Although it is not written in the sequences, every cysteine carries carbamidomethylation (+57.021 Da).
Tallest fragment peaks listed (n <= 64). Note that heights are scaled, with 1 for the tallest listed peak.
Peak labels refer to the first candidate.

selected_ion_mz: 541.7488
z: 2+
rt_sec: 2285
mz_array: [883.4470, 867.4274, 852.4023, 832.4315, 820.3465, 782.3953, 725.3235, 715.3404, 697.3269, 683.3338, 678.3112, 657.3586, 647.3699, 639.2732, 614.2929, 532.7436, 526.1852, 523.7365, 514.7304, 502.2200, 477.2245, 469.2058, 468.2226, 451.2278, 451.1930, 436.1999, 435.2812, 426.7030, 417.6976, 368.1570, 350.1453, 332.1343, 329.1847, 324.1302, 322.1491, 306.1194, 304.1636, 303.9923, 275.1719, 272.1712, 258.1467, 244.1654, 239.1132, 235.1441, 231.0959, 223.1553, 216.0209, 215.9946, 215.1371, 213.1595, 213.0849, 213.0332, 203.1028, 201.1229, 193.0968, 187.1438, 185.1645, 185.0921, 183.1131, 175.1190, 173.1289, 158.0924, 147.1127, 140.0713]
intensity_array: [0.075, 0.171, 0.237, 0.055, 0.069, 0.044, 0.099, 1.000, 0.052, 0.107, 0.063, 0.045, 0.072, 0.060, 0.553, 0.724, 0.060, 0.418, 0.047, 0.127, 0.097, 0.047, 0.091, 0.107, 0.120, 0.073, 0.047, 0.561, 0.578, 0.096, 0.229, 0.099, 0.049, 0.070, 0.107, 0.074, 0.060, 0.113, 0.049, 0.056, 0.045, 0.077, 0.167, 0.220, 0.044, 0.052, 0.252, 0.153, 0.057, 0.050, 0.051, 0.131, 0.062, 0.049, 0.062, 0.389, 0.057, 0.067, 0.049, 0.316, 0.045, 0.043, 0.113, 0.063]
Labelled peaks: y1 175.1190 | y2 304.1636 | y3 451.2278 | y4 614.2929 | y5 715.3404 | y6 852.4023 | y6++ 426.7030 | y7++ 477.2245 | b2 231.0959 | b3 368.1570 | b4 469.2058 | y1-NH3 158.0924 | y5-H2O 697.3269 | y6-H2O++ 417.6976 | y7-H2O++ 468.2226 | b2-H2O 213.0849 | b3-H2O 350.1453 | b4-H2O 451.1930 | a2 203.1028 | precursor-H2O++ 532.7436 | int(TH) 239.1132
Hits:
* ETHTYFER, near certain, 99%
Chemical formula: C48H67N13O16; Calculated mass: 1081.4829 Da; Intensity explained: 56%; Cleavages seen: 7 of 7; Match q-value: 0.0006; Observed mass: 1081.483 Da; Residues the ladder does not order: none

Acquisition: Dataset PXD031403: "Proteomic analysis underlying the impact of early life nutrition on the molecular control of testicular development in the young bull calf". Taxon: Bos taurus. The sample: material: testes parenchyma. The peptides result from digestion with trypsin. Which instrument and fragmentation? Q Exactive and HCD.